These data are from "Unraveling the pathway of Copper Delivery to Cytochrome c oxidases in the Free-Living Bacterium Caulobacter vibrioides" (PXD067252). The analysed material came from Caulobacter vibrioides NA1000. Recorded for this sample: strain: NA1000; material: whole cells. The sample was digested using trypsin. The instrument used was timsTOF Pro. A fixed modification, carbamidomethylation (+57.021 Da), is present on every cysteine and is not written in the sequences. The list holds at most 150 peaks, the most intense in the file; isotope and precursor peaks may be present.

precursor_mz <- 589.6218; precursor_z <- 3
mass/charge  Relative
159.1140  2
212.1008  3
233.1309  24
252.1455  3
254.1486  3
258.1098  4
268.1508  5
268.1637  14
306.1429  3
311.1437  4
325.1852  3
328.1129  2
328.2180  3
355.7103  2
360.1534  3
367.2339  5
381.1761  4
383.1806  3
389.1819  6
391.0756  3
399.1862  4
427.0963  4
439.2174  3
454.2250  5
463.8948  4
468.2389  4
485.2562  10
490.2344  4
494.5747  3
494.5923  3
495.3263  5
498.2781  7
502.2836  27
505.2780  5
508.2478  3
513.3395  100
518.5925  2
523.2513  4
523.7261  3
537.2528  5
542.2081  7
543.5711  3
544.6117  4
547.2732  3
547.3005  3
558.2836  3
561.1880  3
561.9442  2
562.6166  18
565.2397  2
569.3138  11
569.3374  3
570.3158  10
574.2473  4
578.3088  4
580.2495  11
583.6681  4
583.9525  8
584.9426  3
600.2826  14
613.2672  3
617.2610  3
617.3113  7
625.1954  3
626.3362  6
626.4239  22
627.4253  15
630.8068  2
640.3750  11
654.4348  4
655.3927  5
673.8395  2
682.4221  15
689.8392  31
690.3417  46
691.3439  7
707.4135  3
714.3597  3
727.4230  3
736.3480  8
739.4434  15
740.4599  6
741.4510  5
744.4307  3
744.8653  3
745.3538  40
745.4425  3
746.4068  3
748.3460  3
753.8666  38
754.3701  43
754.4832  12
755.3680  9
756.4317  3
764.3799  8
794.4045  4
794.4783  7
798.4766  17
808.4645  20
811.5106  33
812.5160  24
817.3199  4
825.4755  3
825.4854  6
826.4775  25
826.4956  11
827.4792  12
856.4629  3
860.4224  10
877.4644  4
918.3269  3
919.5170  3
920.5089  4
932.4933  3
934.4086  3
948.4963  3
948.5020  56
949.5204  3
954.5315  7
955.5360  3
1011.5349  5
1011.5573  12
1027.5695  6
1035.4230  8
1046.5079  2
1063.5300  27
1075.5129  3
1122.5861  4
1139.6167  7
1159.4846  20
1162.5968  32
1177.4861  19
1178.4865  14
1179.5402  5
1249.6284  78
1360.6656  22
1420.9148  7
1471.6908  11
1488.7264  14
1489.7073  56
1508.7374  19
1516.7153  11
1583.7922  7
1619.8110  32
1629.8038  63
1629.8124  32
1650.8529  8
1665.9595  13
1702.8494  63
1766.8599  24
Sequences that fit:
#1 M[+15.9949]LQESVDALFDNGRR (prob. 99%)
Theoretical neutral mass: 1765.8417 Da
Error: +1.0 ppm
Share of listed intensity explained: 38%
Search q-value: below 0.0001
Source protein: DNA-directed RNA polymerase subunit beta' (rpoC, Q9AAU1)
Residues: 300-314
Organism: Caulobacter vibrioides
Neutral mass: 1765.844 Da
What each peak is: a2 at 233.1309, b3-CH4SO at 325.1852, b3 at 389.1819, y4-NH3 at 485.2562, y4 at 502.2836, y5-NH3 at 600.2826, y5 at 617.3113, y12++ at 689.8392, y12++ iso1 at 690.3417, y13-H2O++ at 744.8653, y13-NH3++ at 745.3538, y13++ at 753.8666, y13++ iso1 at 754.3701, y6 at 764.3799, y7 at 877.4644, y8 at 948.5020, y9-NH3 at 1046.5079, y9 at 1063.5300, y10 at 1162.5968, y11 at 1249.6284, y12-H2O at 1360.6656, y13-H2O at 1488.7264, y13-NH3 at 1489.7073, y14 at 1619.8110, parent at 1766.8599
Probably co-isolated: VALRELGSQGQIPGLVK [z=3] - y5 at 513.3395, b5 at 569.3374, y6 at 626.4239, b6 at 682.4221, b7 at 739.4434, y7 at 754.4832, b8 at 826.4775, b9 at 954.5315, b10 at 1011.5573, b11 at 1139.6167, y16 at 1665.9595